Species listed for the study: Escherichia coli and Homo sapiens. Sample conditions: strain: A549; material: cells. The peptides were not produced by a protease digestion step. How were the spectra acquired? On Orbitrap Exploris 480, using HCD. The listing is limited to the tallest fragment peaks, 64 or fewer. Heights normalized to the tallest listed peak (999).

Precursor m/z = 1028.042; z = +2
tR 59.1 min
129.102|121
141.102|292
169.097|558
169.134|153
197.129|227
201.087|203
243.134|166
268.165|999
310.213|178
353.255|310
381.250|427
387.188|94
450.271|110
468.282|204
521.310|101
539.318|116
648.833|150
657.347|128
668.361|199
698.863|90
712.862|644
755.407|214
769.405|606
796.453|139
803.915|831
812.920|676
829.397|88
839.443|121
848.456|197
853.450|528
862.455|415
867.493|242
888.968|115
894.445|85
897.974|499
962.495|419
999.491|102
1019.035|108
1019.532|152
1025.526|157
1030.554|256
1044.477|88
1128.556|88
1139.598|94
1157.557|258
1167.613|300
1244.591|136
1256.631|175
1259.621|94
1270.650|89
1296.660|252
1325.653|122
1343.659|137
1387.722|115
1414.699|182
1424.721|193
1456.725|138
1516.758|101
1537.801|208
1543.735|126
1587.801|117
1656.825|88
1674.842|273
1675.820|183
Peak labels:
m/z 1025.526: y(9)+
m/z 1259.621: y(11)+ +AY
m/z 1387.722: y(12)+ +K
m/z 1516.758: y(13)+ +E
m/z 1587.801: y(14)+ +A
m/z 1674.842: y(15)+ +S
m/z 169.097: b(2)+ +AP
m/z 268.165: b(3)+ +V
m/z 381.250: b(4)+ +I
m/z 468.282: b(5)+ +S
m/z 539.318: b(6)+ +A
m/z 668.361: b(7)+ +E
m/z 796.453: b(8)+ +K
m/z 867.493: b(9)+ +A
m/z 1030.554: b(10)+ +Y
m/z 1167.613: b(11)+ +H
m/z 1296.660: b(12)+ +E
m/z 648.833: b(12)++
m/z 1424.721: b(13)+ +Q
m/z 712.862: b(13)++
m/z 1537.801: b(14)+ +L
m/z 769.405: b(14)++
m/z 812.920: b(15)++ +S
m/z 862.455: b(16)++ +V
m/z 897.974: b(17)++ +A
m/z 962.495: b(18)++ +E
m/z 243.134: y(2)-H2O+
m/z 1656.825: y(15)-H2O+
m/z 450.271: b(5)-H2O+
m/z 521.310: b(6)-H2O+
m/z 803.915: b(15)-H2O++
m/z 853.450: b(16)-H2O++
m/z 888.968: b(17)-H2O++
m/z 141.102: a(2)+
m/z 353.255: a(4)+
m/z 1019.035: precursor-H2O++
m/z 1019.532: precursor-NH3++
m/z 169.134: int. PV-CO
m/z 197.129: int. PV
m/z 201.087: int. AE
m/z 310.213: int. PVI
m/z 387.188: int. SVAE
Candidate: APVISAEKAYHEQLSVAEI [99%]
Mods: none; Explained intensity: 80%